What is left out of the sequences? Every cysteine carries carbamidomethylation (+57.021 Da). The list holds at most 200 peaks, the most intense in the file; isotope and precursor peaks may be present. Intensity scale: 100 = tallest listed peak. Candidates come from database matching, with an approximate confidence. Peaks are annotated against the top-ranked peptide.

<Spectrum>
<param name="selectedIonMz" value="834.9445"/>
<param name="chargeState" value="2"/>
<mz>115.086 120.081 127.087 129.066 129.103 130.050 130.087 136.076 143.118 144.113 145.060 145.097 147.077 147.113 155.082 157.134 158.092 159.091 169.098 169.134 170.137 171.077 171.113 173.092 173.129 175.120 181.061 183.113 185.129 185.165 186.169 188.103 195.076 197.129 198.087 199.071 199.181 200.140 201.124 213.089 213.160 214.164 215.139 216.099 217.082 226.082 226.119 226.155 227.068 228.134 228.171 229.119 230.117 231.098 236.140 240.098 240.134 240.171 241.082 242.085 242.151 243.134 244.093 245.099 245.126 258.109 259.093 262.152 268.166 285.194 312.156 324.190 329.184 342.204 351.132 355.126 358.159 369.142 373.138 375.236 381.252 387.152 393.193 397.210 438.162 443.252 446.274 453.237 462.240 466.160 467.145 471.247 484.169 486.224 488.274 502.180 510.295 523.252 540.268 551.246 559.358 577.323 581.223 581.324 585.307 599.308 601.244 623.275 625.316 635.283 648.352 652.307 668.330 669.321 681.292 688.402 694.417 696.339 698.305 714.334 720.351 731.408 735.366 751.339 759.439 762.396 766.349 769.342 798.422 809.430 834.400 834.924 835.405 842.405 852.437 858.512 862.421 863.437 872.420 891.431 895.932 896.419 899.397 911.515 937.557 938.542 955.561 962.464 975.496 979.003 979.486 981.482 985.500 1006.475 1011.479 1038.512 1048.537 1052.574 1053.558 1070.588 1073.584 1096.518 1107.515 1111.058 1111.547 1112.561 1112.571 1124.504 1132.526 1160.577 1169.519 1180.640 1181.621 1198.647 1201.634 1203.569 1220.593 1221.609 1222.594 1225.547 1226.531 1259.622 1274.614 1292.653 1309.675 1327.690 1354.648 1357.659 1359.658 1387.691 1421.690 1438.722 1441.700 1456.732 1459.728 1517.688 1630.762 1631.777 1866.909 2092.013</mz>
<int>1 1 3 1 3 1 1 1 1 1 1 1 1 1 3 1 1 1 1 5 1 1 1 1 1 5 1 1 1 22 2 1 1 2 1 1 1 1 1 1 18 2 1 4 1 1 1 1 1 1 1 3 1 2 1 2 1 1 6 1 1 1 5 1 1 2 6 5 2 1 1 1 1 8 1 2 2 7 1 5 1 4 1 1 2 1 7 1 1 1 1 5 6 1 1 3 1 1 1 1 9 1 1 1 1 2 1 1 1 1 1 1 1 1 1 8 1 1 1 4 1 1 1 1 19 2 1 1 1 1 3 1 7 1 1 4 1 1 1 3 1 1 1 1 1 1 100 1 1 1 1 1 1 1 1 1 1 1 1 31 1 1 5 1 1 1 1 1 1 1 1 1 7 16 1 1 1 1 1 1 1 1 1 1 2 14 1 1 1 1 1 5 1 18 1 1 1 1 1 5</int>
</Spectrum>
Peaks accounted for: 955.561 y9, 1070.588 y10, 185.165 a2, 759.439 y7, 213.160 b2, 1456.732 y13, 1198.647 y11, 1327.690 y12, 559.358 y5, 688.402 y6, 342.204 b3, 446.274 y4, 369.142 internal EEQ-H2O, 1181.621 y11-NH3, 259.093 internal EE, 241.082 internal EE-H2O, 471.247 b4, 262.152 y2, 244.093 internal QD, 375.236 y3, 169.134 internal PV-CO, 1438.722 y13-H2O, 175.120 y1, 216.099 internal QD-CO, 714.334 b6, 858.512 y8, 387.152 internal EEQ, 502.180 internal EEQD, 229.119 internal VE, 1309.675 y12-H2O, 358.159 internal VEE, 240.098 internal EQ-H2O, 258.109 internal EQ, 186.169 a2 iso1, 355.126 internal EQD-H2O, 214.164 b2 iso1, 197.129 internal PV, 599.308 b5, 231.098 internal EE-CO, 268.166 internal PVA, 1180.640 y11-H2O, 373.138 internal EQD, 201.124 internal LS, 213.089 internal DP, 443.252 a4, 937.557 y9-H2O, 324.190 b3-H2O, 938.542 y9-NH3, 397.210 internal PVAE, 143.118 internal VA-CO, 183.113 internal LS-H2O, 486.224 internal VEEQ, 1053.558 y10-NH3, 215.139 internal EL-CO, 243.134 internal EL, 312.156 internal DPV, 453.237 b4-H2O, 158.092 y1-NH3, 245.126 y2-NH3, 242.085 internal EE-H2O iso1, 510.295 internal PVAEL, 170.137 internal PV-CO iso1, 185.129 internal LA, 157.134 internal LA-CO, 171.113 internal VA, 1052.574 y10-H2O, 230.117 internal EQ-CO, 173.129 internal LS-CO, 720.351 y13-NH3 2+, 245.099 internal QD iso1
ID: LVEEQDPVAELALSR
Probability: 99%
Mods: none | Chemical formula: C72H121N19O26 | Explained intensity: 77% | Bonds covered: 13 of 14 | Measured neutral mass: 1667.874 Da | Order not shown by the fragments: L1-V2

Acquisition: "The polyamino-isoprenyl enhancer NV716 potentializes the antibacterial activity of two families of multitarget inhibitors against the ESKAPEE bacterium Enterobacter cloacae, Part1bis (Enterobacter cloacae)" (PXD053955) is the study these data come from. The specimen is from Enterobacter cloacae. Sample details: strain: ATCC 23355; material: cell lysate; extract: streptavidin enrichment of click-labelled proteins. The proteins had been digested by trypsin. The experiment used Q Exactive Plus as its mass spectrometer. Processing: isotope clusters collapsed and converted to charge 1; other peaks left as measured.